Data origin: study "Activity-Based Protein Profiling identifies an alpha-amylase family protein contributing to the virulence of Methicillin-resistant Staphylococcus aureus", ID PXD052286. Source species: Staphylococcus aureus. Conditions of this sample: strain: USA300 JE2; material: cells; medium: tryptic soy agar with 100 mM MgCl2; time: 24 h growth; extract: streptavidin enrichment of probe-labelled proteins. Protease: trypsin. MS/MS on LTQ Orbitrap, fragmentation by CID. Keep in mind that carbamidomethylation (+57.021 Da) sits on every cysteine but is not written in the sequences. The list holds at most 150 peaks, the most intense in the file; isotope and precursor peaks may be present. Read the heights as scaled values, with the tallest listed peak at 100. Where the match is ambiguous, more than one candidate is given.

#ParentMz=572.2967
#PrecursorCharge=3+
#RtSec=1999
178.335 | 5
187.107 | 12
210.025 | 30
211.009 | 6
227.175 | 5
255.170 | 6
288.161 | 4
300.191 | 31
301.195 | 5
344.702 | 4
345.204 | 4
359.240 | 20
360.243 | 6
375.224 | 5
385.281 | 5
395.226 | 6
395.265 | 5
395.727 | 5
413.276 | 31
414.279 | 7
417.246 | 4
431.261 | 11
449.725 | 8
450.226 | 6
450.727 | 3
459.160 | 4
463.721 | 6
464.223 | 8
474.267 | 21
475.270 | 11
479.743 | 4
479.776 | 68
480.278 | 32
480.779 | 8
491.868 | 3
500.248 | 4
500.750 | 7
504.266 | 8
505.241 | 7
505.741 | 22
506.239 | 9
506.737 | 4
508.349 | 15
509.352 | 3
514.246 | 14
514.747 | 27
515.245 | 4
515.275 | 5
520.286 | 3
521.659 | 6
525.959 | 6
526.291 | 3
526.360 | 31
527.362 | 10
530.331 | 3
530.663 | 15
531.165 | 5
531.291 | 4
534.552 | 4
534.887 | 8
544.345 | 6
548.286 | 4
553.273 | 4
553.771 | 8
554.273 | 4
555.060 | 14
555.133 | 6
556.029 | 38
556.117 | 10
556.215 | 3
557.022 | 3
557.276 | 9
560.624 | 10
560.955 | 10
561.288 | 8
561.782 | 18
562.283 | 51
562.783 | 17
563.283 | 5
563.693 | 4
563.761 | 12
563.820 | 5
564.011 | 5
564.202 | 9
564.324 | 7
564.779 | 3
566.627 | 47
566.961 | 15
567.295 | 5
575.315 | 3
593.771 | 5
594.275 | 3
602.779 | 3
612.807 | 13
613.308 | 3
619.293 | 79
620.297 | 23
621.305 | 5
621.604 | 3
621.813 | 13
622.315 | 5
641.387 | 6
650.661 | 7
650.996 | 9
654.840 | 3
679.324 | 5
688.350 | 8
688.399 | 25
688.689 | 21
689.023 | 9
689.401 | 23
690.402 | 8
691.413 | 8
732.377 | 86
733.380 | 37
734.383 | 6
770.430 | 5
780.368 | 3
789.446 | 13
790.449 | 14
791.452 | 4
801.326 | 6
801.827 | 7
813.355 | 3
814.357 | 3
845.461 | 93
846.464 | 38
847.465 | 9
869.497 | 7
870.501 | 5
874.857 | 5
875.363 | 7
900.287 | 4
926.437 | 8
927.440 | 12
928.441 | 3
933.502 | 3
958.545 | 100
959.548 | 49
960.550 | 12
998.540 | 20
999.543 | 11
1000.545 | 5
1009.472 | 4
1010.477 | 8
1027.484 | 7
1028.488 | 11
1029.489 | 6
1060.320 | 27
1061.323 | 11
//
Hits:
1. FEIHGDNLTITDAIR, probability 90%
Elemental formula: C75H119N21O25; Theoretical neutral mass: 1713.8686 Da; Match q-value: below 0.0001; Source protein: Ribosome hibernation promotion factor (hpf, Q99VM3); Position in protein: 4-18; Organism: Staphylococcus aureus; Observed mass: 1713.868 Da; Order taken from the database: F1-N7, A13-R15
Assigned peaks: 288.161 y5^2, 344.702 y6^2, 359.240 y3, 360.243 y3 isotope, 395.226 y7^2, 395.727 y7^2 isotope, 463.721 b8^2, 474.267 y4, 475.270 y4 isotope, 505.241 b9-18^2, 514.246 b9^2, 561.782 b10-18^2, 575.315 y5, 688.399 y6, 689.401 y6 isotope, 690.402 y6 2nd isotope, 789.446 y7, 813.355 b7, 814.357 b7 isotope, 926.437 b8, 1009.472 b9-18, 1027.484 b9